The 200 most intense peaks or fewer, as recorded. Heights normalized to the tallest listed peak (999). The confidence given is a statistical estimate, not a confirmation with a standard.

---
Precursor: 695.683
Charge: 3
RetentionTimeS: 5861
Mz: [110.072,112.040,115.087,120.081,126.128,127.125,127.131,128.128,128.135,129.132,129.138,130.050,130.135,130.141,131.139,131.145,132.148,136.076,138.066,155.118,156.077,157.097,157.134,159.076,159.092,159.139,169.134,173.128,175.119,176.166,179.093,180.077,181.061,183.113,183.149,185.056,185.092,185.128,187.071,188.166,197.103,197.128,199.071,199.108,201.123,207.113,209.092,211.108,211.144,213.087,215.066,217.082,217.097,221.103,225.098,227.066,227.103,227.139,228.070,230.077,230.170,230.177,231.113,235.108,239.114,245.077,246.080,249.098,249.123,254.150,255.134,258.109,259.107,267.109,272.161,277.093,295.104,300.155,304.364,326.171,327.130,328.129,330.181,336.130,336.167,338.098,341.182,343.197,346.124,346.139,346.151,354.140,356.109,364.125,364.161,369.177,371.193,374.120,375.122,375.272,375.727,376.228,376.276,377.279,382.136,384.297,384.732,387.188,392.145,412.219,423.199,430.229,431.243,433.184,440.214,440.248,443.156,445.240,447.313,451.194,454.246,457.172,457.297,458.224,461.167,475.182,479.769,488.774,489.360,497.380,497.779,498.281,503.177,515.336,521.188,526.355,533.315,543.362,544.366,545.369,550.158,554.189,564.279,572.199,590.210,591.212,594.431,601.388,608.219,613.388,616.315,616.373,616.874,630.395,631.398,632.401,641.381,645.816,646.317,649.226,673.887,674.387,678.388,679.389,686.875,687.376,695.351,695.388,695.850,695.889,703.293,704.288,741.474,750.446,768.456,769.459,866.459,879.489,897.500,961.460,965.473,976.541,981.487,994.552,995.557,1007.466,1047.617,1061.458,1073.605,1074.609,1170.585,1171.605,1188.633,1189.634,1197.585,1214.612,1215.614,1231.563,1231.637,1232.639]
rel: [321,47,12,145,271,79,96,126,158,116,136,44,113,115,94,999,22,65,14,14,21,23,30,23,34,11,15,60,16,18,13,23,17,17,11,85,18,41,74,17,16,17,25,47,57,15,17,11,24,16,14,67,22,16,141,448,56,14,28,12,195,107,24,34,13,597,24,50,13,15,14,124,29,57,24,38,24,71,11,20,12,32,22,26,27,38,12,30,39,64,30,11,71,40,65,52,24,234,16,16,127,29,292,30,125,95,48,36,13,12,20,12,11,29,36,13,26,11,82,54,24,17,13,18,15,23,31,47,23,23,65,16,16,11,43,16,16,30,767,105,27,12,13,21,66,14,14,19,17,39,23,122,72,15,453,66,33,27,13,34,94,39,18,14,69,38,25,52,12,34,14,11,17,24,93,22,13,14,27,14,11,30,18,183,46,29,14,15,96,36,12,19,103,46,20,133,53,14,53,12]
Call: [Acetyl]-SDEFSLADALPEHSPAK[TMT6plex] (very strong, 99%)
Modifications: acetylation on the N-terminus and a TMT 6/10/11-plex tag on K17 | Monoisotopic mass: 2084.0265 Da | Share of listed intensity explained: 72% | Bond coverage: 11 of 16 | From protein: MAPK-interacting and spindle-stabilizing protein-like (MAPK1IP1L, Q8NDC0)
Explained peaks: {"110.07": "immonium H", "120.08": "immonium F", "126.13": "reporter ion", "127.13": "reporter ion", "127.13": "reporter ion", "128.13": "reporter ion", "128.14": "reporter ion", "129.13": "reporter ion", "129.14": "reporter ion", "130.14": "reporter ion", "130.14": "reporter ion", "131.14": "reporter ion", "131.15": "reporter ion", "132.15": "reporter ion iso1", "157.10": "internal SP-CO", "157.13": "internal LA-CO", "159.08": "internal AD-CO", "173.13": "internal SL-CO", "183.11": "internal SL-H2O", "183.15": "internal LP-CO", "185.09": "internal SP", "185.13": "internal LA", "187.07": "internal AD", "197.10": "internal HS-CO", "199.11": "internal PE-CO", "201.12": "internal SL", "207.11": "internal FS-CO", "209.09": "internal PE-H2O", "211.14": "internal LP", "217.08": "a2", "217.10": "internal FS-H2O", "225.10": "internal HS", "227.07": "b2-H2O", "227.10": "internal PE", "228.07": "b2-H2O iso1", "230.17": "whole tag", "235.11": "internal FS", "239.11": "internal EH-CO", "245.08": "b2", "246.08": "b2 iso1", "249.10": "internal EH-H2O", "254.15": "internal SLA-H2O", "258.11": "internal ADA", "267.11": "internal EH", "272.16": "internal SLA", "300.16": "internal LAD", "336.13": "internal EHS-H2O", "346.12": "a3", "346.15": "internal PEH-H2O", "354.14": "internal EHS", "356.11": "b3-H2O", "364.16": "internal PEH", "371.19": "internal LADA", "374.12": "b3", "375.12": "b3 iso1", "375.73": "y5-H2O++", "376.23": "y5-H2O++ iso1", "376.28": "y1", "377.28": "y1 iso1", "384.73": "y5++", "387.19": "internal SLAD", "392.15": "internal DEF", "440.25": "y6-H2O++", "447.31": "y2", "451.19": "internal PEHS", "488.77": "y7-H2O++", "497.78": "y7++", "498.28": "y7++ iso1", "503.18": "b4-H2O", "521.19": "b4", "526.36": "y3-H2O", "544.37": "y3", "545.37": "y3 iso1", "590.21": "b5-H2O", "591.21": "b5-H2O iso1", "608.22": "b5", "613.39": "y4-H2O", "631.40": "y4", "632.40": "y4 iso1", "703.29": "b6-H2O", "750.45": "y5-H2O", "768.46": "y5", "769.46": "y5 iso1", "879.49": "y6-H2O", "897.50": "y6", "976.54": "y7-H2O", "994.55": "y7", "995.56": "y7 iso1"}

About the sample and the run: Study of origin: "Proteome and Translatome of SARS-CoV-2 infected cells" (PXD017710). Organism: Homo sapiens. The sample: run type: fraction series; material: cells; fraction: 2. Proteolytic enzyme: trypsin. Instrument: Q Exactive HF; fragmentation: HCD.